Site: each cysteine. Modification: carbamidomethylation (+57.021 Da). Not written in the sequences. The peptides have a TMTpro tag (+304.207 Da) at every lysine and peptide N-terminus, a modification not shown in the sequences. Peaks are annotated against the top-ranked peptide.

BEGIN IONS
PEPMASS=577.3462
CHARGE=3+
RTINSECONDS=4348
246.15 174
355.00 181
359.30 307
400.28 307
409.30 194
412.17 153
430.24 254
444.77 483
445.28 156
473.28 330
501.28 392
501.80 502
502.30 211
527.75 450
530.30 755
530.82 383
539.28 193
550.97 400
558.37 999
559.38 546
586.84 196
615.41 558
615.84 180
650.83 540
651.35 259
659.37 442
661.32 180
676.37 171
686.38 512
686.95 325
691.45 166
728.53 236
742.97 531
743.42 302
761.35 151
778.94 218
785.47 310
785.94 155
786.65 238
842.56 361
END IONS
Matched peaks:
246.15  y2
359.30  y3
430.24  y4
473.28  b8 2+
501.28  y5
501.80  b9 2+
530.30  b10 2+
558.37  y6
586.84  b11 2+
615.41  b12 2+
650.83  b13 2+
659.37  b4
686.38  b14 2+
728.53  y8
742.97  b15 2+
778.94  b16 2+
785.47  y9
842.56  y10
Top candidate: GVVVTGAGGGIGAALAR (almost certain)
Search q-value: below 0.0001 | Taxon: Streptomyces formicae | Measured neutral mass: 1729.017 Da | Residues the ladder does not order: G1-V4, T5-A7

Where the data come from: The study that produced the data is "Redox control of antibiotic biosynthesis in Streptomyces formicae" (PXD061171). Sample source (organism): Streptomyces formicae. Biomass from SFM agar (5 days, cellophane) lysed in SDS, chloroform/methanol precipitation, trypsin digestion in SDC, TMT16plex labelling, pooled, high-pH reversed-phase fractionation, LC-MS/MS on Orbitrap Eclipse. Conditions of this sample: material: whole-cell biomass; medium: SFM agar; time: 5 days growth. The proteins underwent trypsin digestion. Instrument: Orbitrap Eclipse (fragmentation by CID). Fragment m/z values are accurate only to about 0.5.